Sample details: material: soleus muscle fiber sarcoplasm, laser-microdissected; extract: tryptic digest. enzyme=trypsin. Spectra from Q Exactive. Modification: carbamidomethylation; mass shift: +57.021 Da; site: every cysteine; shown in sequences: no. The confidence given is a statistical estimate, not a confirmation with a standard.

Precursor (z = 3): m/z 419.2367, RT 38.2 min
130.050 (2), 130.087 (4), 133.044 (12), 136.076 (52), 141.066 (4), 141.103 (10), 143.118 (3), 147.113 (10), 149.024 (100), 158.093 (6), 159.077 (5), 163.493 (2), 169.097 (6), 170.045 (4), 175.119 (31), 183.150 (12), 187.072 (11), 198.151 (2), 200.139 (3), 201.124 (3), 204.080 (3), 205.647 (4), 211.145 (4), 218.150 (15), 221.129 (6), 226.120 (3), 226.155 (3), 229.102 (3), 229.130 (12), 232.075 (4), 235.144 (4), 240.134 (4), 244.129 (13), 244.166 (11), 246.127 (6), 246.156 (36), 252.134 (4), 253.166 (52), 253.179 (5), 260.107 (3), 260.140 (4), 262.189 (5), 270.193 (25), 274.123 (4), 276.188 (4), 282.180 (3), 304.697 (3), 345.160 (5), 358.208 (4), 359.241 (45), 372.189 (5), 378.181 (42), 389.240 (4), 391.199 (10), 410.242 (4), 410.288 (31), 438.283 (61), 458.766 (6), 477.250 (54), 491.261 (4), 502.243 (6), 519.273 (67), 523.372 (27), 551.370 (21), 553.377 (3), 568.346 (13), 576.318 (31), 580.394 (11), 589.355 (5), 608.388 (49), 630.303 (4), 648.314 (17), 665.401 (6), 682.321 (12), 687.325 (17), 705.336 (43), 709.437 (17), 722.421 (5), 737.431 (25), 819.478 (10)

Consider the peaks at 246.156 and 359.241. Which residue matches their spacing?
They sit 113.085 apart, and that matches leucine or isoleucine (L/I) (residue mass 113.084).

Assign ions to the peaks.
y_1 +R 175.119, y_2 +A 246.156, y_3 +L 359.241, y_4 +C 519.273, y_4^2+ 260.140, y_5 +E 648.314, y_6 +G 705.336, b_2 +LR 270.193, b_4 +PA 438.283, b_5 +L 551.370, b_5^2+ 276.188, b_6 +G 608.388, b_6^2+ 304.697, b_7 +E 737.431, y_1-NH3 158.093, y_2-NH3 229.130, y_4-NH3 502.243, y_5-H2O 630.303, y_6-H2O 687.325, b_2-NH3 253.166, a_4 410.288, a_5 523.372, a_6 580.394, a_7 709.437, internal PA-CO 141.103, internal GE-CO 159.077, internal PA 169.097, internal GE 187.072, internal CL-CO 246.127, internal CL 274.123, internal PAL 282.180, internal CLA 345.160, imm C(cam) 133.044

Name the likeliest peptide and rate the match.
LRPALGECLAR [99%]
Probable second peptide in the scan: KDAGFYVVCAK (3+, m/z 419.88): y_1 147.113, y_2 218.150, b_2 244.129, b_4 372.189, y_3 378.181, y_4 477.250, y_5 576.318, b_6 682.321